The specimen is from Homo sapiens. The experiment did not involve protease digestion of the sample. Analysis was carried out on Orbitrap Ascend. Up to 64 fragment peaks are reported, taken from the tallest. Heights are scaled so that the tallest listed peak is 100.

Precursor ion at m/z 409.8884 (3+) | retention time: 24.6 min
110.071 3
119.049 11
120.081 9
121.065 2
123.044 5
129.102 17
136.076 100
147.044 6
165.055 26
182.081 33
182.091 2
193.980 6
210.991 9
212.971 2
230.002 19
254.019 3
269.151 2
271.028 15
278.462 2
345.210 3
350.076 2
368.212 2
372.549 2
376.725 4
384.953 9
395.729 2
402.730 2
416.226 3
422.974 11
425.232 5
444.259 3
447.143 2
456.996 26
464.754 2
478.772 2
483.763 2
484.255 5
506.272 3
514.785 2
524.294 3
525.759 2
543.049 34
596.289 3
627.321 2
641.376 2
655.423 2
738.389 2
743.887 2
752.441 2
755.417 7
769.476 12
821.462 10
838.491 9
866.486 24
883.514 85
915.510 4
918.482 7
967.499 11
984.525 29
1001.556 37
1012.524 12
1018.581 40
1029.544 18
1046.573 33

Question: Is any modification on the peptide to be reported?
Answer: The answer is no.

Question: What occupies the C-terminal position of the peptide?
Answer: Tyrosine, written Y.

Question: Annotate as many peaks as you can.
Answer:
182.081  y1
129.102  b2++
655.423  b5
769.476  b6
883.514  b7
1046.573  b8
752.441  b6-NH3
376.725  b6-NH3++
866.486  b7-NH3
1029.544  b8-NH3
514.785  b8-H2O++
1018.581  a8
136.076  Imm-Y

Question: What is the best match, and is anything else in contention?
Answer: KKRLENNYY
Assignment confidence: firm
Runners-up: none found

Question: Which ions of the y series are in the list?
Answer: y1.

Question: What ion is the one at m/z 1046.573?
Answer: m/z 1046.573 represents b8, namely the first 8 residues (KKRLENNY), charge 1+.